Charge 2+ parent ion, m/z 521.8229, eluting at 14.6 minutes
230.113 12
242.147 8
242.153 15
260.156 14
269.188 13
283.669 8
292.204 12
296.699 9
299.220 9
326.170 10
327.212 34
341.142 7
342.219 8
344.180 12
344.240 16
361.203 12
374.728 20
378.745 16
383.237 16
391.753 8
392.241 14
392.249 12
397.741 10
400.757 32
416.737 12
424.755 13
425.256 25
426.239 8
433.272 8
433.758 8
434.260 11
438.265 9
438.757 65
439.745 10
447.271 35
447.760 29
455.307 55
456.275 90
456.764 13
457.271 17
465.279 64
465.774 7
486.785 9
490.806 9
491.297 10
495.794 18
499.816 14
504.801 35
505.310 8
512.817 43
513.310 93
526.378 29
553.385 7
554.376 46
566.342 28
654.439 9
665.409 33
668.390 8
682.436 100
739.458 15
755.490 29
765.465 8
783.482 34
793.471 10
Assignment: RGLKVQTQL (confident)
Elemental formula: C45H83N15O13
Monoisotopic mass: 1041.6295 Da
Precursor mass error: +1.7 ppm
Matched intensity: 54%
Source protein: UAP56-interacting factor (Fyttd1, Q91Z49)
Order not fixed by the main ion series: R1-L3
Ions assigned: 230.113 (QT internal), 260.156 (y2+), 299.220 (a3+), 327.212 (b3+), 344.180 (y3-NH3+), 361.203 (y3+), 383.237 (b7-H2O++), 392.249 (b7++), 447.271 (b8-H2O++), 447.760 (b8-NH3++), 455.307 (b4+), 456.275 (b8++), 512.817 (p-H2O++), 513.310 (p-NH3++), 526.378 (a5+), 554.376 (b5+), 654.439 (a6+), 665.409 (b6-NH3+), 682.436 (b6+), 755.490 (a7+), 765.465 (b7-H2O+), 783.482 (b7+)

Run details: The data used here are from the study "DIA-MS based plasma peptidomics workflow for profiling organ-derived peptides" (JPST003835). Sampled organism(s): Mus musculus. Conditions of this sample: material: plasma; extract: endogenous peptide extract. No protease digestion was performed before the peptides were measured. The spectra were recorded on timsTOF HT.